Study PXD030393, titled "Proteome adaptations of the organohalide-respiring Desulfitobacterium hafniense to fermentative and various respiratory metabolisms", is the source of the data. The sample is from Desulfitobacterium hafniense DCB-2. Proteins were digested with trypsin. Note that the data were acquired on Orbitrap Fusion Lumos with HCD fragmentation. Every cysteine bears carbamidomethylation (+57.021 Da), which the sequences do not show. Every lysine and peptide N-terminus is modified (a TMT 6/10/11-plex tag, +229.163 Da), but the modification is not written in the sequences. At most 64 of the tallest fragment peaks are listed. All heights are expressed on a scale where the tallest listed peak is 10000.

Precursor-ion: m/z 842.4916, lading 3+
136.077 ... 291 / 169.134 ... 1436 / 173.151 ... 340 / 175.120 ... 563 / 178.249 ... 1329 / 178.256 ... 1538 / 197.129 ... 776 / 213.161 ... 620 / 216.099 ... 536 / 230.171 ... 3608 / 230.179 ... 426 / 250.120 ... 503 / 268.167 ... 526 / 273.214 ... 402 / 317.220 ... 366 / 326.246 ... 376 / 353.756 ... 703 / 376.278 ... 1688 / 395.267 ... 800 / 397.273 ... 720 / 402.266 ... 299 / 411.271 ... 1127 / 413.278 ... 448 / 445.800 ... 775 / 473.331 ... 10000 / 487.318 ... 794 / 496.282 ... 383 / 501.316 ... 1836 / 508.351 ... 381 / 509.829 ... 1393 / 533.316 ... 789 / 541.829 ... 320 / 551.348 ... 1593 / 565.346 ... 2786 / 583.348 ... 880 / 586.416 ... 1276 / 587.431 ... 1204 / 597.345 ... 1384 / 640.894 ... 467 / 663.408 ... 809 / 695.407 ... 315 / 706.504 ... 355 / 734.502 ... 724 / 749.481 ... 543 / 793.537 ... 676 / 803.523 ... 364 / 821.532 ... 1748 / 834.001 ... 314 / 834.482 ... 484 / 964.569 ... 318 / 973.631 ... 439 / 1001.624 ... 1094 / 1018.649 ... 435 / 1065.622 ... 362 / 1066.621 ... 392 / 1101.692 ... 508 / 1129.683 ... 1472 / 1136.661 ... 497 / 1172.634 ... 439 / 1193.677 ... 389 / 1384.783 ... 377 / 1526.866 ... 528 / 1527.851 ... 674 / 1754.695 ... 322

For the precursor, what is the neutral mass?
Result 2524.453 Da; calc: (m/z − 1.00728) × 3.

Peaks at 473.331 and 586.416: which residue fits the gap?
Gap: 113.085 | Match: leucine or isoleucine (L/I) | Residue mass: 113.084

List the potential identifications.
KFSPM(+15.99)QPVATTNYLPK - 99%

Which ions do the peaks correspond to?
ion	m/z
imm Y	136.077
int PV-CO	169.134
int PV	197.129
int TN	216.099
tag ion	230.171
int PVA	268.167
y(1)	376.278
b(3)-H2O^2	402.266
b(3)^2	411.271
y(2)	473.331
b(5)^2	533.316
y(3)	586.416
b(1)	587.431
b(6)^2	597.345
b(8)^2	695.407
a(2)	706.504
b(2)	734.502
y(4)	749.481
a(3)	793.537
b(3)-H2O	803.523
b(3)	821.532
y(6)	964.569
b(5)-CH4SO	1001.624
b(5)	1065.622
b(5)+i	1066.621
b(6)-CH4SO	1129.683
y(8)	1136.661
b(6)	1193.677

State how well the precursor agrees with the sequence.
Expected m/z 842.4850; deviation +7.8 ppm.

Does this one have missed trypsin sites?
n = 1; after K1.